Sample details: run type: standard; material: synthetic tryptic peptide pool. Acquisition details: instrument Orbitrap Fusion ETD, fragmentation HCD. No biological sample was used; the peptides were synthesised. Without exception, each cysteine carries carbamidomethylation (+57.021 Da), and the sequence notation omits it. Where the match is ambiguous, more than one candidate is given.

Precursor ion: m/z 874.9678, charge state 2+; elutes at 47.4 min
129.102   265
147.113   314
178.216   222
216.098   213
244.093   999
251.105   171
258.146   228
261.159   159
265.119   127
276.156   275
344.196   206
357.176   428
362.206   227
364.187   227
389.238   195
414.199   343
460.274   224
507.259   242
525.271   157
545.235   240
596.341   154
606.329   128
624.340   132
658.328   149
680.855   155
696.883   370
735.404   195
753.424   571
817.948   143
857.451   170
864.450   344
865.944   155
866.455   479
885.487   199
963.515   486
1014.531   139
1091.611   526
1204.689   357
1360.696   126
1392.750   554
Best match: NEIGMLKVEFQALEK (0.99)
Modified residues: none; Calculated monoisotopic mass: 1747.9179 Da; Precursor error: +1.8 ppm; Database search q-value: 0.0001; Measured neutral mass: 1747.921 Da; Order not fixed by the main ion series: F10-Q11
Assigned peaks:
129.102   265 y1-18
147.113   314 y1
178.216   222 n/a
216.098   213 a2
244.093   999 b2
251.105   171 n/a
258.146   228 y2-18
261.159   159 n/a
265.119   127 n/a
276.156   275 y2
344.196   206 n/a
357.176   428 b3
362.206   227 n/a
364.187   227 n/a
389.238   195 y3
414.199   343 b4
460.274   224 y4
507.259   242 n/a
525.271   157 n/a
545.235   240 b5
596.341   154 n/a
606.329   128 n/a
624.340   132 n/a
658.328   149 b6
680.855   155 b12^2
696.883   370 y12^2
735.404   195 y6
753.424   571 y13^2
817.948   143 y14^2
857.451   170 n/a
864.450   344 y7
865.944   155 n/a
866.455   479 parent-17^2
885.487   199 b8
963.515   486 y8
1014.531   139 b9
1091.611   526 y9
1204.689   357 y10
1360.696   126 b12
1392.750   554 y12